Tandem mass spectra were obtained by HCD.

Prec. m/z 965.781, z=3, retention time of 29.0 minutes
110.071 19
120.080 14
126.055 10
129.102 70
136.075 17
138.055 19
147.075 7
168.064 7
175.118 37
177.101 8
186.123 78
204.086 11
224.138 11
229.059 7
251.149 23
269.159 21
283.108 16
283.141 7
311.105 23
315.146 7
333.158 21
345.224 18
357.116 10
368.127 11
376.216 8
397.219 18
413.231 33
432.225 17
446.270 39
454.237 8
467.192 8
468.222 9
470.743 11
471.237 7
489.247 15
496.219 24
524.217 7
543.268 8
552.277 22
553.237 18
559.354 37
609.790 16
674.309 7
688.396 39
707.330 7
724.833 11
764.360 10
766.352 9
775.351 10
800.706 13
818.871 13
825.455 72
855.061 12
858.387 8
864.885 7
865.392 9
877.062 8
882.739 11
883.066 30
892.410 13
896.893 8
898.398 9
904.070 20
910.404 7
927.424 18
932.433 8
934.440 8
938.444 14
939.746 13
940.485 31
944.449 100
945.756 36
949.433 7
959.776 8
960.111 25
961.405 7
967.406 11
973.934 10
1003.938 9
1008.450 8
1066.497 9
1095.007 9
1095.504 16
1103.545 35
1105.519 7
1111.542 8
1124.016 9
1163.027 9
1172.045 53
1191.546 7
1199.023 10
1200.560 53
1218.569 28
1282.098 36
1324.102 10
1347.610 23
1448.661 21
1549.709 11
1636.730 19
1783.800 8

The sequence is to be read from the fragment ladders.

Precursor m/z 965.781 at 3+ works out to 2894.321 Da neutral mass.

Beginning at water plus a proton (19.018), read the y ions from the C-terminus:
y1 175.118: +156.100 = R
y3 345.224: +170.106 = a gap that may be A + V, or G + L/I (this step gives no order)
y4 446.270: +101.046 = T
y5 559.354: +113.084 = L/I
y6 688.396: +129.042 = E
y7 825.455: +137.059 = H
y8 940.485: +115.030 = D
y9 1103.545: +163.060 = Y
y10 1218.569: +115.024 = D
y11 1347.610: +129.041 = E
y12 1448.661: +101.051 = T
y13 1549.709: +101.048 = T
y14 1636.730: +87.021 = S
y15 1783.800: +147.070 = F
Mass difference, last y ion to MH+: 1111.53 = a gap that this step does not resolve

Take a proton (1.007) as the start and read the b series from the N-terminus:
b2 186.123: +185.116 = a gap that may be G + K (this step gives no order)
b3 333.158: +147.035 = M(+15.99)
b4 496.219: +163.061 = Y
b5 553.237: +57.018 = G

Across the two ladders, b 553.237 to the complement of y 1783.800: 559.30 = a gap that this step does not resolve

Partial sequence: {185.116}M[Oxidation]YG{559.30}FSTTEDYDHELT{170.106}R. Each L may be isoleucine.

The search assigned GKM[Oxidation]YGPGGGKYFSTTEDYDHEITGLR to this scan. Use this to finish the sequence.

GK accounts for the 185.116 gap (calc. 185.116).
PGGGKY accounts for the 559.30 gap (calc. 559.275).
GL accounts for the 170.106 gap (calc. 170.106).
Its calculated mass is 2894.318 Da, and the precursor gives 2894.321.

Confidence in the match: 99%
Fragment matches: 110.071 imm(H); 120.080 imm(F); 136.075 imm(Y); 175.118 y1; 186.123 b2; 269.159 b3-CH4SO; 283.108 int M[Oxidation]Y-CO; 311.105 int M[Oxidation]Y; 315.146 b3-H2O; 333.158 b3; 345.224 y3; 368.127 int M[Oxidation]YG; 397.219 int PGGGK; 413.231 y7^2; 432.225 b4-CH4SO; 446.270 y4; 468.222 a4; 470.743 y8^2; 489.247 b5-CH4SO; 496.219 b4; 543.268 y9-H2O^2; 552.277 y9^2; 553.237 b5; 559.354 y5; 609.790 y10^2; 674.309 y11^2; 688.396 y6; 724.833 y12^2; 766.352 b15-NH3^2; 775.351 y13^2; 818.871 y14^2; 825.455 y7; 855.061 y23^3; 892.410 y15^2; 896.893 b17^2; 904.070 y24^3; 932.433 b10-NH3; 940.485 y8; 944.449 parent-CH4SO^3; 959.776 parent-H2O^3; 960.111 parent-H2O^3 M+1; 973.934 y16^2; 1066.497 y18^2; 1095.007 y19^2; 1095.504 y19^2 M+1; 1103.545 y9; 1163.027 y21-H2O^2; 1172.045 y21^2; 1191.546 y22-H2O^2; 1200.560 y22^2; 1218.569 y10; 1282.098 y23^2; 1347.610 y11; 1448.661 y12; 1549.709 y13; 1636.730 y14; 1783.800 y15